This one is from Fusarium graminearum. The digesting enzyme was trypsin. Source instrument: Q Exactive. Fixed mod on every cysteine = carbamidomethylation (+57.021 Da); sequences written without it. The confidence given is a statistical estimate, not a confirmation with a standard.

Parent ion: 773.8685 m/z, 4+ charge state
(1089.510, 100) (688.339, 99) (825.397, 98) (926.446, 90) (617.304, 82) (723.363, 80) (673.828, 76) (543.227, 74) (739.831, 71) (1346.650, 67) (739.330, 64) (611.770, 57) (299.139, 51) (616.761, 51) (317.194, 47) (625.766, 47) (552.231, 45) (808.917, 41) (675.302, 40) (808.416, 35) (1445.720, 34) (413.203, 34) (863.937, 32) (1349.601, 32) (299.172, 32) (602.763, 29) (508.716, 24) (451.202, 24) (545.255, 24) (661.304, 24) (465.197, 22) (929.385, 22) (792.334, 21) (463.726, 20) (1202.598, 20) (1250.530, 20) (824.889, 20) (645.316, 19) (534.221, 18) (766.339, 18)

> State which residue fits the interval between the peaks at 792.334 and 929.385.
The difference is 137.051, which corresponds to histidine (H), residue mass 137.059.

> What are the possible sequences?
{"YYQHEAHSSFVQAVVGSIYTHAGQDAAR": "confident, 99%"}

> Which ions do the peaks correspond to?
| m/z | ion |
|---|---|
| 299.139 | a2 |
| 299.172 | int VQA |
| 317.194 | y3 |
| 413.203 | y8++ |
| 463.726 | y9++ |
| 465.197 | b7++ |
| 508.716 | b8++ |
| 543.227 | b9-H2O++ |
| 545.255 | y10++ |
| 552.231 | b9++ |
| 616.761 | b10-H2O++ |
| 617.304 | y6 |
| 625.766 | b10++ |
| 645.316 | y12++ |
| 673.828 | y13++ |
| 675.302 | b11++ |
| 688.339 | y7 |
| 723.363 | y14++ |
| 739.330 | b12++ |
| 739.831 | b12++ 13C |
| 766.339 | b13-NH3++ |
| 792.334 | b6 |
| 808.416 | y16++ |
| 808.917 | y16++ 13C |
| 825.397 | y8 |
| 863.937 | y17-NH3++ |
| 926.446 | y9 |
| 929.385 | b7 |
| 1089.510 | y10 |
| 1202.598 | y11 |
| 1250.530 | b10 |
| 1346.650 | y13 |
| 1349.601 | b11 |
| 1445.720 | y14 |

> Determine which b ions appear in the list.
b6, b7, b8, b9, b10, b11 and b12.

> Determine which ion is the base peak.
The peak at m/z 1089.510 is the ion y10, which here means the last 10 residues (YTHAGQDAAR), charge 1+.